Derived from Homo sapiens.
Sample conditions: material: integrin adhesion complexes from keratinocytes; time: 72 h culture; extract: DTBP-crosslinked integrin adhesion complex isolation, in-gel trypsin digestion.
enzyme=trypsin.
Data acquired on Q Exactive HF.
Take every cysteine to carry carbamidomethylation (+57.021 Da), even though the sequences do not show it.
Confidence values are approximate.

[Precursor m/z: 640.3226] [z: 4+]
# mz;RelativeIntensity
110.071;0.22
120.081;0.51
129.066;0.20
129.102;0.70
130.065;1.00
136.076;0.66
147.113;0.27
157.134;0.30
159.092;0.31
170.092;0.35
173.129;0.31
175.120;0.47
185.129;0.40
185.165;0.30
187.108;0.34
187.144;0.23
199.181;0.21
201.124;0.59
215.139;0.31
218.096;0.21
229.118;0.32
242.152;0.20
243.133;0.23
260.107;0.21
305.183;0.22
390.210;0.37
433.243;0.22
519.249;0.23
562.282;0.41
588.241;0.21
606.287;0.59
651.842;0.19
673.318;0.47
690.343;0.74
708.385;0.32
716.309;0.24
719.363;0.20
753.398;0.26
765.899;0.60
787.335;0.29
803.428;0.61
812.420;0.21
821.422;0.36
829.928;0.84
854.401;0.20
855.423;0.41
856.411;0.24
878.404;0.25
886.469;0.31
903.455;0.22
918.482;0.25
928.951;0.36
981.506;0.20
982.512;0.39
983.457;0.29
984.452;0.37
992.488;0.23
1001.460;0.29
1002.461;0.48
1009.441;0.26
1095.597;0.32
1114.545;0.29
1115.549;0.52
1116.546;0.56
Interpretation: MQQAEQALQDILRDAQISEGASR (99%)
Molecular formula: C104H176N34O39S
Monoisotopic mass: 2557.2555 Da
Share of listed intensity explained: 24%
Cleavages seen: 13 of 22
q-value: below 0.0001
Protein match: Laminin subunit gamma-2 (LAMC2, Q13753)
Protein positions: 653-675
Organism: Homo sapiens
Neutral mass: 2557.261 Da
Ion assignments: 829.928 = y15++, 765.899 = y14++, 606.287 = y6, 175.120 = y1, 390.210 = y4, 821.422 = y15-NH3++, 708.385 = y13++, 886.469 = y16++, 787.335 = b7, 716.309 = b6, 519.249 = y5, 260.107 = b2, 588.241 = b5, 719.363 = y7, 651.842 = y12++